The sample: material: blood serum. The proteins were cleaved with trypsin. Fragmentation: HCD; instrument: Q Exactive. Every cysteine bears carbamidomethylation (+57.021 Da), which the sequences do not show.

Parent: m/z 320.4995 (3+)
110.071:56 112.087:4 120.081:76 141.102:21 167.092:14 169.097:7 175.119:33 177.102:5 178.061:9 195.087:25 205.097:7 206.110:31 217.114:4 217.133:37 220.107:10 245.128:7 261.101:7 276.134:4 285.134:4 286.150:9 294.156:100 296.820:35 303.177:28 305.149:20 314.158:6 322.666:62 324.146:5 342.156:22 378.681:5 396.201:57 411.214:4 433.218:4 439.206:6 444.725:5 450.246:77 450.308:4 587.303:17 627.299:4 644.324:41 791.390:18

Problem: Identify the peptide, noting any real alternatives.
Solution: APFGHFQR
Confidence: 99%

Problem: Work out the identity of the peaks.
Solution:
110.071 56 imm(H)
112.087 4 imm(R-17)
120.081 76 imm(F)
141.102 21 a2
167.092 14 internal-GH-28
169.097 7 b2
175.119 33 y1
177.102 5 internal-FG-28
178.061 9 unassigned
195.087 25 internal-GH
205.097 7 internal-FG
206.110 31 unassigned
217.114 4 y3-17^2+
217.133 37 internal-PF-28
220.107 10 unassigned
245.128 7 internal-PF
261.101 7 unassigned
276.134 4 internal-FQ
285.134 4 internal-HF
286.150 9 y2-17
294.156 100 y4^2+
296.820 35 y7^3+
303.177 28 y2
305.149 20 unassigned
314.158 6 unassigned
322.666 62 y5^2+
324.146 5 unassigned
342.156 22 internal-FGH
378.681 5 unassigned
396.201 57 y6^2+
411.214 4 unassigned
433.218 4 y3-17
439.206 6 internal-PFGH
444.725 5 y7^2+
450.246 77 y3
450.308 4 unassigned
587.303 17 y4
627.299 4 y5-17
644.324 41 y5
791.390 18 y6